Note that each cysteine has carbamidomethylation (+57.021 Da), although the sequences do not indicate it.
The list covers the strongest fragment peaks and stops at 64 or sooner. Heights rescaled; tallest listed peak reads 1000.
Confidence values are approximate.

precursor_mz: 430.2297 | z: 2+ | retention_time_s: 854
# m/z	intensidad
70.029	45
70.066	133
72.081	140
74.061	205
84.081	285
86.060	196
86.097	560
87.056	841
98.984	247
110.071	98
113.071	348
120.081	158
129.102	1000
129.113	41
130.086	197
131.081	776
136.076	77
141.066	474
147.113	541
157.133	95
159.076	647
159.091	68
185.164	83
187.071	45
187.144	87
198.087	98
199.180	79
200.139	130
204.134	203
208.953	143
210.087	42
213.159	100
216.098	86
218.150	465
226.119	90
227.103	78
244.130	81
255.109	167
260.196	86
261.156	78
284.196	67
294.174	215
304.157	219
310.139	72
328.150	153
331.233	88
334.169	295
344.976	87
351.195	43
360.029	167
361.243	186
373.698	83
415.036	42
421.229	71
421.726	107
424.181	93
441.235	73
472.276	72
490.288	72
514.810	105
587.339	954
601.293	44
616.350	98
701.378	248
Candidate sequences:
1. GTNPETIK 99%
Mods: none
Theoretical neutral mass: 858.4447 Da
Matched intensity: 64%
Backbone bonds with an ion: 6 of 7
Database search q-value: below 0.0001
Species: Nasonia vitripennis
Fragment assignments:
ion	m/z
y1	147.113
y2	260.196
y3	361.243
y4	490.288
y5	587.339
y5 2+	294.174
y6	701.378
y6 2+	351.195
b2	159.076
y1-H2O	129.102
y1-NH3	130.086
y4-H2O	472.276
b2-H2O	141.066
b3-H2O	255.109
a2	131.081
p-H2O 2+	421.229
internal TN-H2O	198.087
internal TN	216.098
internal PE	227.103
internal PET-H2O	310.139
internal PET	328.150
internal PETI	441.235
imm(P)	70.066
imm(T)	74.061
imm(K-NH3)	84.081
imm(L/I)	86.097
imm(N)	87.056

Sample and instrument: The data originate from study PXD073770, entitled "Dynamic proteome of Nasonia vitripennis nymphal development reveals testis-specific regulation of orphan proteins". The sample analysed here came from Nasonia vitripennis. The peptides come from proteins digested with trypsin. The experiment used Q Exactive HF as its mass spectrometer.